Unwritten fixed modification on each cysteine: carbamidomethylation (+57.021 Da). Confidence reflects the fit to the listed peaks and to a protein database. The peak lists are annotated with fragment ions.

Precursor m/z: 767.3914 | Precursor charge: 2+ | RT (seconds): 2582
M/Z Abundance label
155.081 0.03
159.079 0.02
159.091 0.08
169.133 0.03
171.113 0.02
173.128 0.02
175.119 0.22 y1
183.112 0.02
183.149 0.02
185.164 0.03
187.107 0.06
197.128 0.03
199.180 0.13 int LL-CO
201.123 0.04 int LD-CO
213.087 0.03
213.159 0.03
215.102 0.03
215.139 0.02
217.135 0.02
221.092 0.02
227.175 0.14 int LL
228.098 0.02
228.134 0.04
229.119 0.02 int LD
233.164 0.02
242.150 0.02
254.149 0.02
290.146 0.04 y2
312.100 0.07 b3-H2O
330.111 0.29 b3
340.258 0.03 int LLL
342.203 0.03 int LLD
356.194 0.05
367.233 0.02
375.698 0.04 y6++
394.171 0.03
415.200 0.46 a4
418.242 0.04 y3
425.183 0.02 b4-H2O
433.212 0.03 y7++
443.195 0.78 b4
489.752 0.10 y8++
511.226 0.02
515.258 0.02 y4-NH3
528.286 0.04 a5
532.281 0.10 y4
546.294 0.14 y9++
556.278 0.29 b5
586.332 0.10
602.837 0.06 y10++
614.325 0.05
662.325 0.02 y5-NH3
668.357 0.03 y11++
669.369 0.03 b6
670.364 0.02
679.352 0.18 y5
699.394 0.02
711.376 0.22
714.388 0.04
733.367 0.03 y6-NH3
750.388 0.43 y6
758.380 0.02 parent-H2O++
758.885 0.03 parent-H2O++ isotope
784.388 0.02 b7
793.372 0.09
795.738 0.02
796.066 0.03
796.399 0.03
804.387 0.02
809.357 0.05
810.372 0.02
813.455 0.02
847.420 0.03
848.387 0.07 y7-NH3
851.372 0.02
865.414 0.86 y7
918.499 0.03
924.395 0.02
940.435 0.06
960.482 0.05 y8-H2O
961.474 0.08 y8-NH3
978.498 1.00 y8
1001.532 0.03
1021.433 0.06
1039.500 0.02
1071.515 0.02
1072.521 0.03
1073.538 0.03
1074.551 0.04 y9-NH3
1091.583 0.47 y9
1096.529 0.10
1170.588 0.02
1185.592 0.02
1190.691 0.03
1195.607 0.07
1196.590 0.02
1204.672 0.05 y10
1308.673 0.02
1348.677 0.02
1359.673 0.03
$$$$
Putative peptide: [-17.0265]-QSMLLLDAFNKDR (prob. 0.99)
Calculated monoisotopic mass: 1532.7657 Da
Error: +1.7 ppm
Explained intensity: 75%
Bond coverage: 11 of 12
Precursor neutral mass: 1532.768 Da

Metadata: Material from Nicotiana benthamiana was analysed. Sample conditions: material: leaf; treatment: vehicle (DMSO). The protein sample was treated with trypsin for digestion. MS instrument: Q Exactive | fragmentation: HCD.